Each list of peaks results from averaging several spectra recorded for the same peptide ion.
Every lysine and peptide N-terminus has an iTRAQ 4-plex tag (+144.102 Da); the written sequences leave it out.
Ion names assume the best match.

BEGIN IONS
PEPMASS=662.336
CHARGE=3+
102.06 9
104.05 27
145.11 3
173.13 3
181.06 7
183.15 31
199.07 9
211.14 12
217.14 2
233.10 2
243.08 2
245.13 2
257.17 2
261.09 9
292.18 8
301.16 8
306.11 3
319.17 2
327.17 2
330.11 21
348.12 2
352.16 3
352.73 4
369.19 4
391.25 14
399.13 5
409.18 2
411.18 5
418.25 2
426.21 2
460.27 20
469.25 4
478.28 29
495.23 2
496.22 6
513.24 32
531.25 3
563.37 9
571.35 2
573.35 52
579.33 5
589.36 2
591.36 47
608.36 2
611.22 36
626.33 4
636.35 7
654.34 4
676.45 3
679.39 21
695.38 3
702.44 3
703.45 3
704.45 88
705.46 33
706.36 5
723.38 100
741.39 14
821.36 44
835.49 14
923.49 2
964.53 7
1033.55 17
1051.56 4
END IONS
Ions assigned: 102.06 E immonium | 104.05 M immonium | 145.11 tag ion | 183.15 internal-IP-CO | 211.14 internal-IP | 217.14 internal-LM-CO | 233.10 internal-ME-CO | 243.08 internal-ME-H2O | 245.13 internal-LM | 261.09 internal-ME | 292.18 b1 | 301.16 y3-H3PO4 | 306.11 y5++ | 330.11 internal-MES-H2O | 348.12 internal-MES | 369.19 internal-PDR | 391.25 b2 | 399.13 y3 | 411.18 y7++ | 426.21 internal-PDRG | 460.27 b3-H2O | 478.28 b3 | 513.24 y5-H3PO4 | 563.37 a4 | 573.35 b4-H2O | 579.33 internal-PLPDR | 591.36 b4 | 611.22 y5 | 626.33 y6-H3PO4 | 636.35 internal-PLPDRG | 676.45 a5 | 704.45 b5 | 705.46 b5 iso1 | 723.38 y7-H3PO4 | 821.36 y7 | 835.49 b6 | 923.49 y9-H3PO4 | 964.53 b7 | 1033.55 b8-H2O | 1051.56 b8
Proposed sequence: FVSILMESIPLPDRGS(ph), very strong
Mods: phosphorylation on S16 | Elemental formula: C83[13C]3H142N20[15N]O28PS | Matched intensity: 87% | From protein: Purine nucleoside phosphorylase (Pnp, P23492) | Position in protein: 274-289 | Species: Mus musculus

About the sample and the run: This sample is of Mus musculus origin. The method of fragmentation was HCD.